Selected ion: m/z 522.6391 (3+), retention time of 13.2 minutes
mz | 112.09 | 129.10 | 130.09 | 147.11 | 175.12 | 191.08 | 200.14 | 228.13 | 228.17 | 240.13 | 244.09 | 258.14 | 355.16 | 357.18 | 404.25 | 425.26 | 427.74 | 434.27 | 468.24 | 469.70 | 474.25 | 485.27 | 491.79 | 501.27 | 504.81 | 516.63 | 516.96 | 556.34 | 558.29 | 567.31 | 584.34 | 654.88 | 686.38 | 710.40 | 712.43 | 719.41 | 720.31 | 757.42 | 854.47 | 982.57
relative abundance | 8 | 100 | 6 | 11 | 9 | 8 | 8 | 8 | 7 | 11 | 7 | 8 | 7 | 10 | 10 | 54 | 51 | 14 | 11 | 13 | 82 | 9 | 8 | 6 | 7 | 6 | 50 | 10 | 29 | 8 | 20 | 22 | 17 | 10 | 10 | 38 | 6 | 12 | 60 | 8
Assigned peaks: y1 at 147.11; y4 at 501.27; y5 at 558.29; y6 at 686.38; y7 at 757.42; y8 at 854.47; y8(2+) at 427.74; y9 at 982.57; y9(2+) at 491.79; y12(2+) at 654.88; y13(2+) at 719.41; b2 at 258.14; b4 at 485.27; b5 at 584.34; b6 at 712.43; b9(2+) at 504.81; b13(2+) at 710.40; y1-H2O at 129.10; y1-NH3 at 130.09; b2-H2O at 240.13; b3-NH3 at 355.16; b4-NH3 at 468.24; b5-NH3 at 567.31; a5 at 556.34; parent-H2O(3+) at 516.63; parent-NH3(3+) at 516.96; int(AK) at 200.14; int(NI) at 228.13; int(VK) at 228.17; int(EN) at 244.09; int(ENI) at 357.18
Best match: KENIVKPAKGPQEK
Probability: 99%
Bond coverage: 10 of 13
Taxon: Homo sapiens

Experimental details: Sample from Homo sapiens. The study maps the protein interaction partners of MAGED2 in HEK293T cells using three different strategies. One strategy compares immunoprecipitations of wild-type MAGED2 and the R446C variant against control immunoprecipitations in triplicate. The digest was prepared with trypsin. The technique used to fragment the peptides was HCD.